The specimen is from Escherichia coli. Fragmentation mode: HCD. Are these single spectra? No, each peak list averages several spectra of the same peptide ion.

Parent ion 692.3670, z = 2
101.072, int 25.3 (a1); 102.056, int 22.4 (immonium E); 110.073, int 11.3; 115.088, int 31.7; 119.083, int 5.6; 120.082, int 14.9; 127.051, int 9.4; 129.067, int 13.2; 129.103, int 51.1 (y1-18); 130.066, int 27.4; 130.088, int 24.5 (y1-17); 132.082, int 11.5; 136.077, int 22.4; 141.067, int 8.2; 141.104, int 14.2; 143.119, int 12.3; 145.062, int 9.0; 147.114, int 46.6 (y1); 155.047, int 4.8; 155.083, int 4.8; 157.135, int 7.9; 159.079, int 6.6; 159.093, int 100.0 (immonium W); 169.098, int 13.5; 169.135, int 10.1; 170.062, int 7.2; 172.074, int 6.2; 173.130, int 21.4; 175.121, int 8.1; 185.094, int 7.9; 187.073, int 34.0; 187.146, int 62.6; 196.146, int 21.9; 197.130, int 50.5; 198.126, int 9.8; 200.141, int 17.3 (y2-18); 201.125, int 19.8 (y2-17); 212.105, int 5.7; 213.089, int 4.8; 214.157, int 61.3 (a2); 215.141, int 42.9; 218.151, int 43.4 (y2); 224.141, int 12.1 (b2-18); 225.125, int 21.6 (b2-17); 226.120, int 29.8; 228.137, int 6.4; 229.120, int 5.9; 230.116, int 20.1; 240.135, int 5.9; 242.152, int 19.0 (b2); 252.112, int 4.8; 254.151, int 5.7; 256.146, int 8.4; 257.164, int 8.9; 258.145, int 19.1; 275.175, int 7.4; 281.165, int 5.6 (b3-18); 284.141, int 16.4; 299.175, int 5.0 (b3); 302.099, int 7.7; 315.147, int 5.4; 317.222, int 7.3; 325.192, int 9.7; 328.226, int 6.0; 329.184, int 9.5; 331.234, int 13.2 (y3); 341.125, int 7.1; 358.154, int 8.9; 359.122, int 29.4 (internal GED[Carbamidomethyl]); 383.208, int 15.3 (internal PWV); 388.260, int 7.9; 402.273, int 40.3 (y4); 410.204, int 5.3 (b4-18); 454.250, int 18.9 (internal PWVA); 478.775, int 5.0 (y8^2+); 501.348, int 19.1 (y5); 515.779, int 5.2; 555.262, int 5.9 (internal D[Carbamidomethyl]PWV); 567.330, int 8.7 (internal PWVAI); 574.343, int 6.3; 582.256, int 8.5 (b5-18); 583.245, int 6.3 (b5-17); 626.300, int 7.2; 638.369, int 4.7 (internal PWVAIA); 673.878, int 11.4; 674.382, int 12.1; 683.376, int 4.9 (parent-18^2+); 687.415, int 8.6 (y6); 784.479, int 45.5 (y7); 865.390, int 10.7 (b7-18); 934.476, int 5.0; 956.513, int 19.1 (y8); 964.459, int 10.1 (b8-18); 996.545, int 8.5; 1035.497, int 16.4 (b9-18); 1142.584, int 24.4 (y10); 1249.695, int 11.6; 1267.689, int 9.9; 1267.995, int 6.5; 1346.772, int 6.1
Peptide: QLGED[Carbamidomethyl]PWVAIAK
Reliability: 98%
Chemical formula: C63H98N16O19 | Theoretical neutral mass: 1382.7194 Da | Explained intensity: 49% | From protein: Small ribosomal subunit protein bS1 (rpsA, P0AG67) | Protein positions: 261-272 | Order not fixed by the main ion series: Q1-L2